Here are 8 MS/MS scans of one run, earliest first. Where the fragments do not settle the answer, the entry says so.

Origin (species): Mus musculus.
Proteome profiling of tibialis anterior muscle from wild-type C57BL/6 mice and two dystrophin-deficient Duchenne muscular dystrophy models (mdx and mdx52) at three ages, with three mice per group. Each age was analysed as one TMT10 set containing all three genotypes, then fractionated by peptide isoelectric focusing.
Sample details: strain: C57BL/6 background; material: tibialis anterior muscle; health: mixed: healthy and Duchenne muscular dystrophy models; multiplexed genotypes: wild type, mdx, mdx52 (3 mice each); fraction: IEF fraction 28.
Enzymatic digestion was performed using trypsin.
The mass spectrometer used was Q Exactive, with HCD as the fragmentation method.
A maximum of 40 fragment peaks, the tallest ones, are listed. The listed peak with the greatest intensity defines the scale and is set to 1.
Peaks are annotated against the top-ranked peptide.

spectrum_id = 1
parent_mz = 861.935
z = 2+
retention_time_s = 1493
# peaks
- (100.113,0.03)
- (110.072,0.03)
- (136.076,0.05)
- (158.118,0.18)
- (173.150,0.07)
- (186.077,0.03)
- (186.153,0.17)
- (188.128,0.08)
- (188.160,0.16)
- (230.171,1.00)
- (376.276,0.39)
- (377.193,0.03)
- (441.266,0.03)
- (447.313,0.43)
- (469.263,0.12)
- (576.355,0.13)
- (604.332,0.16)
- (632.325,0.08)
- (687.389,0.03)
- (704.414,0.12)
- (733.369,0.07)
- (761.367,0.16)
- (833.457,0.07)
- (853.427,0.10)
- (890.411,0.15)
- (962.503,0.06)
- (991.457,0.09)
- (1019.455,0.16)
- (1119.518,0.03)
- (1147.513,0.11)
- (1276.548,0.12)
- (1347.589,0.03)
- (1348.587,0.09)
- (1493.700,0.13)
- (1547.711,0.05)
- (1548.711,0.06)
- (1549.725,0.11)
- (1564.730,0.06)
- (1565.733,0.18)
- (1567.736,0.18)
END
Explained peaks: 376.276 [y1], 447.313 [y2], 576.355 [y3], 704.414 [y4], 833.457 [y5], 962.503 [y6], 469.263 [b2], 632.325 [b3], 761.367 [b4], 890.411 [b5], 1019.455 [b6], 1147.513 [b7], 1276.548 [b8], 1347.589 [b9], 687.389 [y4-NH3], 441.266 [a2], 604.332 [a3], 733.369 [a4], 991.457 [a6], 1119.518 [a7], 853.427 [p-NH3^2+], 136.076 [imm Y], 230.171 [cleaved tag]
Call: [TMT6plex]-E[Dehydrated]QYEEEQEAK[TMT6plex]
Confidence: high, 85%
Formula: C69[13C]8H117N15[15N]2O27
Backbone bonds with an ion: 8 of 9
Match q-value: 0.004
Order not fixed by the main ion series: E1-Q2

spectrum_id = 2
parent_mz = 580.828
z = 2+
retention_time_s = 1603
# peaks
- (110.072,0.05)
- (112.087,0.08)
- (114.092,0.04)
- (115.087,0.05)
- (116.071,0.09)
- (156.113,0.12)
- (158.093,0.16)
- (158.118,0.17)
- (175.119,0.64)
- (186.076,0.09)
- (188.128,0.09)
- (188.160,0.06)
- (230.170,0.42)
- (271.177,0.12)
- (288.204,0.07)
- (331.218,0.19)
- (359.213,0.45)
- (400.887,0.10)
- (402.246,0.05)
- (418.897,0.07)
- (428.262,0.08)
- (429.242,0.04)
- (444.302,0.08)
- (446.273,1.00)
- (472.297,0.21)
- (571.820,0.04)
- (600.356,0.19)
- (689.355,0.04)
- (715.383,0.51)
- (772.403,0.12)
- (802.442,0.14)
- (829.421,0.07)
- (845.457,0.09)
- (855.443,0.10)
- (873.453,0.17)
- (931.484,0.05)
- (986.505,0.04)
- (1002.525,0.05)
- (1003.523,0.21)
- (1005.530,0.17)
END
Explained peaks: 175.119 [y1], 288.204 [y2], 446.273 [y4], 689.355 [y6], 802.442 [y7], 359.213 [b1], 472.297 [b2], 600.356 [b3], 715.383 [b4], 772.403 [b5], 873.453 [b6], 158.093 [y1-NH3], 271.177 [y2-NH3], 428.262 [y4-H2O], 429.242 [y4-NH3], 855.443 [b6-H2O], 331.218 [a1], 444.302 [a2], 845.457 [a6], 571.820 [p-H2O^2+], 112.087 [imm R-NH3], 230.170 [cleaved tag]
Call: [TMT6plex]-EIQN[Deamidated]GTLR
Confidence: very high, 99%
Formula: C46[13C]4H86N13[15N]O17
Backbone bonds with an ion: 7 of 7
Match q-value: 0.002
From protein: Kinectin (Ktn1, Q61595)
Protein's organism: Mus musculus
Order not fixed by the main ion series: none

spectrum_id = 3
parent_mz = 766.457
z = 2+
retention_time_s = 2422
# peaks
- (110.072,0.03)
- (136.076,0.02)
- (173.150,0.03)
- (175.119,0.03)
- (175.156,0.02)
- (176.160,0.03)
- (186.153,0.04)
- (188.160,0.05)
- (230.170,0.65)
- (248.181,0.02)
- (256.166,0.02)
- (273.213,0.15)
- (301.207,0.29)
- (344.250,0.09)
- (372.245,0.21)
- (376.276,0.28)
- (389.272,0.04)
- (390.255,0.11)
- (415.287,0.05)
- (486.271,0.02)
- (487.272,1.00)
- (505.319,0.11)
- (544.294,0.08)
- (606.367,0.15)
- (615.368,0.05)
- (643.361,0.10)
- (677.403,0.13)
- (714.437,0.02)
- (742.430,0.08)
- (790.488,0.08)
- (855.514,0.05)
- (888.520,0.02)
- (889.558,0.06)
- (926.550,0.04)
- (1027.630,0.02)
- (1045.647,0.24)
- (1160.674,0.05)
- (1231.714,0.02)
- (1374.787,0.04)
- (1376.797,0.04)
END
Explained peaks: 376.276 [y1], 505.319 [y2], 606.367 [y3], 677.403 [y4], 790.488 [y5], 889.558 [y6], 1045.647 [y8], 1160.674 [y9], 1231.714 [y10], 301.207 [b1], 372.245 [b2], 487.272 [b3], 544.294 [b4], 643.361 [b5], 742.430 [b6], 855.514 [b7], 926.550 [b8], 1027.630 [y8-H2O], 273.213 [a1], 344.250 [a2], 615.368 [a5], 714.437 [a6], 256.166 [int(GVV)], 230.170 [cleaved tag]
Call: [TMT6plex]-AAN[Deamidated]GVVLATEK[TMT6plex]
Confidence: very high, 99%
Formula: C62[13C]8H120N14[15N]2O21
Backbone bonds with an ion: 10 of 10
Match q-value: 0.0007
From protein: Proteasome subunit alpha type-2 (Psma2, P49722)
Protein's organism: Mus musculus
Order not fixed by the main ion series: none

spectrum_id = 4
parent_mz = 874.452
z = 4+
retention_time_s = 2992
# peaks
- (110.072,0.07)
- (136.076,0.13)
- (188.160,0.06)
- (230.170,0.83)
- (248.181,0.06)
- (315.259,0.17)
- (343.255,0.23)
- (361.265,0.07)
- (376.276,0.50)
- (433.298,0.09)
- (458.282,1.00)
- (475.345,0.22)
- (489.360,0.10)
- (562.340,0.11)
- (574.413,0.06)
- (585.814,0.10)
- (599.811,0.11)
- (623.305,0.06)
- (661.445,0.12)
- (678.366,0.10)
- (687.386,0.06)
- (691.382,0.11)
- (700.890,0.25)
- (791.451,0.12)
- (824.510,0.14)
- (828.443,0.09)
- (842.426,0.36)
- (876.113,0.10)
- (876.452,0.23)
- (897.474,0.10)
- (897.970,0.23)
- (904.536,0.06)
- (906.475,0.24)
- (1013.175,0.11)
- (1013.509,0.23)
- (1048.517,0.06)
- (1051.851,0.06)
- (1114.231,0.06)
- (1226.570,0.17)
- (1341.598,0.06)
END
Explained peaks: 376.276 [y1], 475.345 [y2], 574.413 [y3], 661.445 [y4], 824.510 [y5], 700.890 [y9^2+], 906.475 [y13^2+], 1013.175 [y23^3+], 343.255 [b1], 458.282 [b2], 678.366 [b4], 791.451 [b5], 904.536 [b6], 842.426 [b12^2+], 897.474 [y13-H2O^2+], 897.970 [y13-NH3^2+], 315.259 [a1], 136.076 [imm Y], 230.170 [cleaved tag], 1013.509 [y23^3+ iso1]
Call: [TMT6plex]-IDGYIISYREEDQPADRW[Trp->Kynurenin]TEYSVVK[TMT6plex]
Confidence: moderate, 80%

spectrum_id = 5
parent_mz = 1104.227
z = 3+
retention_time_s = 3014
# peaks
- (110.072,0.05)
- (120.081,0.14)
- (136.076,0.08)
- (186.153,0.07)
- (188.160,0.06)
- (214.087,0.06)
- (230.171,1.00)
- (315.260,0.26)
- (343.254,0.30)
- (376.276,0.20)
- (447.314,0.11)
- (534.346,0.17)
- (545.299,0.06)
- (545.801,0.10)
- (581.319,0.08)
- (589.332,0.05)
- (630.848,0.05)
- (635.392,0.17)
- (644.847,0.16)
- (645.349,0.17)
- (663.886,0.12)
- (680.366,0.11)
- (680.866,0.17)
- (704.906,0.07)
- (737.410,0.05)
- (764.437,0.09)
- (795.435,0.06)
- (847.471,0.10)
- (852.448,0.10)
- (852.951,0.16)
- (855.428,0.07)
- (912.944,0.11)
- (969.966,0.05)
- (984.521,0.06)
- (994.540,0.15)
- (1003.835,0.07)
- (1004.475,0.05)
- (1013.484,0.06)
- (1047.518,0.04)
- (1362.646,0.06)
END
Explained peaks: 376.276 [y1], 447.314 [y2], 534.346 [y3], 635.392 [y4], 764.437 [y5], 545.299 [b7^2+], 644.847 [b9^2+], 680.366 [b10^2+], 847.471 [y6-CH4SO], 994.540 [y7-CH4SO], 1004.475 [b16-NH3^2+], 120.081 [imm F], 136.076 [imm Y], 230.171 [cleaved tag], 545.801 [b7^2+ iso1], 645.349 [b9^2+ iso1], 680.866 [b10^2+ iso1]
Call: [TMT6plex]-RAVEFQEAQAYADDNSLLFM[Oxidation]ETSAK[TMT6plex] selected as M+2
Confidence: moderate, 70%
Not ruled out: [TMT6plex]-RAVEFQEAQAYADDN[Deamidated]SLLFM[Oxidation]ETSAK[TMT6plex] selected as M+1 (very low, 10%); [TMT6plex]-RAVEFQEAQ[Deamidated]AYADDNSLLFM[Oxidation]ETSAK[TMT6plex] selected as M+1 (very low, 5%)
From protein: Ras-related protein Rab-5C (Rab5c, P35278)
Protein's organism: Mus musculus

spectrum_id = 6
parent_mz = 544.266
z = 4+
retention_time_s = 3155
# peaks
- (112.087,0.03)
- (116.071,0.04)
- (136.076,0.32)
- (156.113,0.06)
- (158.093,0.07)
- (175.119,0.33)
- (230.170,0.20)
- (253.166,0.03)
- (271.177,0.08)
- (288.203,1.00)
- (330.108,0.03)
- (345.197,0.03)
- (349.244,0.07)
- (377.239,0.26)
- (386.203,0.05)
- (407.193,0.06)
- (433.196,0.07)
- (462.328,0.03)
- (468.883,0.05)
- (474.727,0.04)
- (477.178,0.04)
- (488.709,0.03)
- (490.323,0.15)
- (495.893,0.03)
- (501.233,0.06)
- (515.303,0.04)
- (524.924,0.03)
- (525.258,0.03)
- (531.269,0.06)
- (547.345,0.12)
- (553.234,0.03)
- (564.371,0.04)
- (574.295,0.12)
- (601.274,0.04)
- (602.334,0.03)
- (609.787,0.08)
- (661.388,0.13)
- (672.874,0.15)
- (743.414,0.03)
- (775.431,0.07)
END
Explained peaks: 175.119 [y1], 288.203 [y2], 574.295 [y5], 377.239 [b1], 490.323 [b2], 547.345 [b3], 661.388 [b4], 775.431 [b5], 158.093 [y1-NH3], 271.177 [y2-NH3], 386.203 [y3-NH3], 488.709 [y9-H2O^2+], 553.234 [y10-H2O^2+], 349.244 [a1], 462.328 [a2], 112.087 [imm R-NH3], 136.076 [imm Y], 230.170 [cleaved tag]
Call: [TMT6plex]-FLGNNYLEEGPVGNDIR, carrying a calcium ion in place of two protons (+37.947 Da) at an undetermined site
Confidence: high, 90%
From protein: AMP deaminase 1 (Ampd1, Q3V1D3)
Protein's organism: Mus musculus

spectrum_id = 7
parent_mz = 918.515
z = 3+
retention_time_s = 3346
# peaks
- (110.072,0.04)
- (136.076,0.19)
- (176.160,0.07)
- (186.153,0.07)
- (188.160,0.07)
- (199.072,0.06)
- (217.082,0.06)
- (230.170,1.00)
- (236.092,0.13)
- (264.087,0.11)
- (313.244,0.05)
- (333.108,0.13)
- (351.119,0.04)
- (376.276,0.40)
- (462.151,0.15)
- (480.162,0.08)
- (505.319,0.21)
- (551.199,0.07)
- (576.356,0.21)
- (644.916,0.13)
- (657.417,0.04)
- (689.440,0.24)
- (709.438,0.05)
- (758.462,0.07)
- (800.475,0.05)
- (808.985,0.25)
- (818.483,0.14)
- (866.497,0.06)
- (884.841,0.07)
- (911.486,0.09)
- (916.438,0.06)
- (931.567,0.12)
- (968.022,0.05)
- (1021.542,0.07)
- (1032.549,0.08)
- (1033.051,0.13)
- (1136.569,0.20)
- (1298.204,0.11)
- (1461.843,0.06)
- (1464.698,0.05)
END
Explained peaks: 376.276 [y1], 505.319 [y2], 576.356 [y3], 689.440 [y4], 818.483 [y5], 931.567 [y6], 644.916 [y7^2+], 709.438 [y8^2+], 808.985 [y10^2+], 866.497 [y11^2+], 1021.542 [b6], 1136.569 [b7], 1464.698 [b10], 911.486 [b11^2+], 968.022 [b12^2+], 1032.549 [b13^2+], 800.475 [y5-H2O], 199.072 [int(SE-H2O)], 217.082 [int(SE)], 136.076 [imm Y], 230.170 [cleaved tag], 1033.051 [b13^2+ iso1]
Call: [TMT6plex]-YSEALK[Succinyl]DAQEK[TMT6plex]LELAEK[TMT6plex] selected as M+1
Confidence: high, 90%
Formula: C114[13C]12H205N24[15N]3O40
Backbone bonds with an ion: 10 of 16
Order not fixed by the main ion series: Y1-K6, A8-Q9

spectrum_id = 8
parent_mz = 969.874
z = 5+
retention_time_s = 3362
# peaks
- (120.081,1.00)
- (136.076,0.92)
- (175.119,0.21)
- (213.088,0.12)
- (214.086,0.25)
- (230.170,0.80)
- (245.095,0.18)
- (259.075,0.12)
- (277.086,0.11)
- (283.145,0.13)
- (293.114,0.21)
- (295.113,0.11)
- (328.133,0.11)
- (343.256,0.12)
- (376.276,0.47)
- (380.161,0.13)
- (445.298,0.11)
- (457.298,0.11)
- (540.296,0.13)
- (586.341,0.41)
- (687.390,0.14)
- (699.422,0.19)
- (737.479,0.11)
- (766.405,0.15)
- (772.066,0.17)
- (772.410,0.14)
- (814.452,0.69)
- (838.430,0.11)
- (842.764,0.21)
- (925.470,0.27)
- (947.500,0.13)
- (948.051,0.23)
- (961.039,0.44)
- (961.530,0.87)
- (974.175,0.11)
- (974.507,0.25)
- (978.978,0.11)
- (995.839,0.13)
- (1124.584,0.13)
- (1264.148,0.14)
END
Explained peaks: 175.119 [y1], 772.410 [y17^3+], 1264.148 [y19^2+], 995.839 [y23^3+], 343.256 [b1], 457.298 [b2], 586.341 [b3], 699.422 [b4], 814.452 [b5], 961.530 [b6], 1124.584 [b7], 213.088 [int(PD)], 245.095 [int(PM[Oxidation])], 293.114 [int(YE)], 120.081 [imm F], 136.076 [imm Y], 230.170 [cleaved tag]
Call: [TMT6plex]-LNEIDFYEAFMEEPM[Oxidation]TIPDK[TMT6plex]PN[Deamidated]SEEEIVSFVEEHRR
Confidence: very low, 25%
Not ruled out: [TMT6plex]-LNEIDFYEAFM[Oxidation]EEPMTIPDK[TMT6plex]PN[Deamidated]SEEEIVSFVEEHRR (very low, 20%); [TMT6plex]-LNEIDFYEAFM[Oxidation]EEPMTIPDK[TMT6plex]PNSEEEIVSFVEEHRR selected as M+1 (very low, 15%)